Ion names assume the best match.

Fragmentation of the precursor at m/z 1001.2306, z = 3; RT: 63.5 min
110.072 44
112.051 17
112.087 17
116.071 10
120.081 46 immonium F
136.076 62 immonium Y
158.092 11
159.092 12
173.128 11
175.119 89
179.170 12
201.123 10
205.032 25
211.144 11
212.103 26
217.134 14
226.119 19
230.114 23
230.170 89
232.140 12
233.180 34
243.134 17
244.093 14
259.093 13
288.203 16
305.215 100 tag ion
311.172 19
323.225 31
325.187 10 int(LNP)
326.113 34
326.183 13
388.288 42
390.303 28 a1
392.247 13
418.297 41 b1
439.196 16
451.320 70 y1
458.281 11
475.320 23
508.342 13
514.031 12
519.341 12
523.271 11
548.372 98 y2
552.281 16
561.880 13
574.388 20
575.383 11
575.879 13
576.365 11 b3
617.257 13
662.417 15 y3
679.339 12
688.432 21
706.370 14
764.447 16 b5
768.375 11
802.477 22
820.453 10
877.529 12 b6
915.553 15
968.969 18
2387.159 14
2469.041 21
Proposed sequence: (tmtpro)-ISATSIFFESM(ox)PYK(tmtpro)LNPK(tmtpro)
P(correct): 90%
Mods: a TMTpro tag on the N-terminus, oxidation on M11, a TMTpro tag on K14 and a TMTpro tag on K18; Elemental formula: C121[13C]21H224N24[15N]6O37S; Calculated mass: 3000.6816 Da; Error: -3.9 ppm; Explained intensity: 33%; Precursor neutral mass: 3000.670 Da

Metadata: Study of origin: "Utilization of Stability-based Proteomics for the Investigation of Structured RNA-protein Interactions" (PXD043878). The sample derives from Homo sapiens. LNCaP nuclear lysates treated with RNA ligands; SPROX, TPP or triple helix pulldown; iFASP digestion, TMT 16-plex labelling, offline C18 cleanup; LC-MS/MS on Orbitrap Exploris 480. Peptides were generated by digestion with trypsin. Fragmentation by HCD; spectra measured on Orbitrap Exploris 480.